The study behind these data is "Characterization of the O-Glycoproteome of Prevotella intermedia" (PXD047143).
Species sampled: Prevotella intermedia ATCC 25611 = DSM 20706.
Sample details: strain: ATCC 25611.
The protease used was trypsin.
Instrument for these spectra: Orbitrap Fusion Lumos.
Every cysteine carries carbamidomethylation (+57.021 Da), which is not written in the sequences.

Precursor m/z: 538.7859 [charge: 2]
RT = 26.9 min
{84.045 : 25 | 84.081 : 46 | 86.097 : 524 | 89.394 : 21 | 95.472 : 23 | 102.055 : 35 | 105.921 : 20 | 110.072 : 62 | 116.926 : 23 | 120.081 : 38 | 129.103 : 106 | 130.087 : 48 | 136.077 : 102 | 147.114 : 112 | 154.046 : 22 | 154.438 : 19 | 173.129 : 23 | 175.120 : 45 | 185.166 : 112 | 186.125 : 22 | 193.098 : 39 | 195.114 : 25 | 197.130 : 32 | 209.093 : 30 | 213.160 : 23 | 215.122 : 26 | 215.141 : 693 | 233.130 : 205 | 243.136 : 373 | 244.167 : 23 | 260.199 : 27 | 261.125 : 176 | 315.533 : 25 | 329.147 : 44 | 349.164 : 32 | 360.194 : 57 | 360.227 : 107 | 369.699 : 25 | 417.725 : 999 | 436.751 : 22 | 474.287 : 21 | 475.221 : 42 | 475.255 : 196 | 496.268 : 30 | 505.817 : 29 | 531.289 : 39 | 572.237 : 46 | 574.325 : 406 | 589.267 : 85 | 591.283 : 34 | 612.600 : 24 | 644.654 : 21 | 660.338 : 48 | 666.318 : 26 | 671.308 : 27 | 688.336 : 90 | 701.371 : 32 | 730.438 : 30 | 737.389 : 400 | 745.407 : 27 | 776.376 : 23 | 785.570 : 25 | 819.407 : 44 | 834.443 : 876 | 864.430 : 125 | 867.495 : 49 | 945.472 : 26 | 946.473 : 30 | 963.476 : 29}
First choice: IEPYVDNVK [99%]
Modified residues: none; Elemental formula: C49H77N11O16; Mass error: +2.1 ppm; Matched intensity: 80%; Measured neutral mass: 1075.557 Da
Peak labels:
y1: 147.114
y3: 360.227
y4: 475.255
y5: 574.325
y6: 737.389
y7: 834.443
y7++: 417.725
b2: 243.136
y1-H2O: 129.103
y1-NH3: 130.087
y6-H2O++: 360.194
y8-H2O: 945.472
a2: 215.141
PY-CO internal: 233.130
PY internal: 261.125
VDN internal: 329.147
PYVD internal: 475.221
PYVDN internal: 589.267
PYVDNV internal: 688.336
Imm-E-H2O: 84.045
Imm-K-NH3: 84.081
Imm-L/I: 86.097
Imm-E: 102.055
Imm-Y: 136.077
y8-H2O isotope: 946.473